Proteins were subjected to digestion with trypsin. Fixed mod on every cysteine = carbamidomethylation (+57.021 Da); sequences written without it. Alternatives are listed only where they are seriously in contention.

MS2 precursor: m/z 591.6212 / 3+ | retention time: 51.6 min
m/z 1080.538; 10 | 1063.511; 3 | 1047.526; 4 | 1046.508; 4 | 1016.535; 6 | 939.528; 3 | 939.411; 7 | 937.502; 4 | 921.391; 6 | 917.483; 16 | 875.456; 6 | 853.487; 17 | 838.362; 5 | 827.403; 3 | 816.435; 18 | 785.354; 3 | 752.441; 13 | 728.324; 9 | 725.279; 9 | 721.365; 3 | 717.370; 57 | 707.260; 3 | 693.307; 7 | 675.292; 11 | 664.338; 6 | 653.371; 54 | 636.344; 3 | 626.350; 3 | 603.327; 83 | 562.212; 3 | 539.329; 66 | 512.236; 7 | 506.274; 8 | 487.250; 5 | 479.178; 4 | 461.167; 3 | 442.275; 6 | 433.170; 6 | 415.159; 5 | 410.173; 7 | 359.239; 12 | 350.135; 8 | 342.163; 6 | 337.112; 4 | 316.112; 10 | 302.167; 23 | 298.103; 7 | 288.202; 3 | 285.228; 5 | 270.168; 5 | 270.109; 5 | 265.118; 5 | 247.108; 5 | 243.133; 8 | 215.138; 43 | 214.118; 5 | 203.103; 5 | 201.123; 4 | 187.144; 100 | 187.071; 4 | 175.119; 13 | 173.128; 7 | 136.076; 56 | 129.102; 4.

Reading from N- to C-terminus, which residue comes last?
R = arginine.

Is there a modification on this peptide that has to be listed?
Yes, the peptide carries oxidation on M12.

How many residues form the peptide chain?
Peptide length = 15 residues.

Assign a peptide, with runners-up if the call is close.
{"TIEGEYYTVNPM(+15.99)AIR": 0.99}

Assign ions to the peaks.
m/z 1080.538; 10 y9+ | 1063.511; 3 y9-NH3+ | 1047.526; 4 ? | 1046.508; 4 ? | 1016.535; 6 ? | 939.528; 3 ? | 939.411; 7 b8-H2O+ | 937.502; 4 ? | 921.391; 6 ? | 917.483; 16 y8+ | 875.456; 6 ? | 853.487; 17 y8-CH4SO+ | 838.362; 5 b7-H2O+ | 827.403; 3 y14-H2O++ | 816.435; 18 y7+ | 785.354; 3 ? | 752.441; 13 y7-CH4SO+ | 728.324; 9 ? | 725.279; 9 ? | 721.365; 3 ? | 717.370; 57 y6+ | 707.260; 3 ? | 693.307; 7 b6+ | 675.292; 11 b6-H2O+ | 664.338; 6 ? | 653.371; 54 y6-CH4SO+ | 636.344; 3 ? | 626.350; 3 ? | 603.327; 83 y5+ | 562.212; 3 ? | 539.329; 66 y5-CH4SO+ | 512.236; 7 b5-H2O+ | 506.274; 8 y4+ | 487.250; 5 ? | 479.178; 4 EGEY internal | 461.167; 3 ? | 442.275; 6 y4-CH4SO+ | 433.170; 6 ? | 415.159; 5 ? | 410.173; 7 ? | 359.239; 12 y3+ | 350.135; 8 GEY internal | 342.163; 6 ? | 337.112; 4 ? | 316.112; 10 EGE internal | 302.167; 23 y5++ | 298.103; 7 EGE-H2O internal | 288.202; 3 y2+ | 285.228; 5 ? | 270.168; 5 y5-CH4SO++ | 270.109; 5 ? | 265.118; 5 YT internal | 247.108; 5 YT-H2O internal | 243.133; 8 IE internal | 215.138; 43 b2+ | 214.118; 5 VN internal | 203.103; 5 ? | 201.123; 4 TV internal | 187.144; 100 a2+ | 187.071; 4 EG internal | 175.119; 13 y1+ | 173.128; 7 TV-CO internal | 136.076; 56 Y immonium | 129.102; 4 ?.